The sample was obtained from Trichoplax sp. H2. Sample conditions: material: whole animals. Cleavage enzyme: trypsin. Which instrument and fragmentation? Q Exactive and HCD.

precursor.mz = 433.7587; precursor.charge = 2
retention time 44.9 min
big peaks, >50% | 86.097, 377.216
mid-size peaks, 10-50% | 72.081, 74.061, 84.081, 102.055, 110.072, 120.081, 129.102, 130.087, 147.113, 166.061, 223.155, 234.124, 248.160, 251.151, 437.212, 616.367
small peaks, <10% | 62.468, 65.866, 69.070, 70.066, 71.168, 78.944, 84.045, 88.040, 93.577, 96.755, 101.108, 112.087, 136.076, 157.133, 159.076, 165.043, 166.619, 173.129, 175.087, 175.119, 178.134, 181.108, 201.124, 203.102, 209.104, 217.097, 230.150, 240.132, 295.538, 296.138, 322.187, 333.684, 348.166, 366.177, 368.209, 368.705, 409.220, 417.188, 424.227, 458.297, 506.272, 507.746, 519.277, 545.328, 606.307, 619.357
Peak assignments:
70.066: imm. P
74.061: imm. T
84.081: imm. K-NH3
86.097: imm. L/I
101.108: imm. K
110.072: imm. H
129.102: y1-H2O
130.087: y1-NH3
147.113: y1
159.076: AS internal
181.108: HA-CO internal
209.104: HA internal
223.155: a2
230.150: y2-H2O
248.160: y2
251.151: b2
296.138: HAS internal
322.187: b3
368.209: y7-H2O++
368.705: y7-NH3++
377.216: y7++
409.220: b4
458.297: y4
506.272: b5
545.328: y5
616.367: y6
619.357: b6
Possible peptides:
- IHASPITK (99%)
Elemental formula: C39H67N11O11; Monoisotopic mass: 865.5022 Da; Precursor error: +0.8 ppm; Matched intensity: 72%; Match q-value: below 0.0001; Order not shown by the fragments: none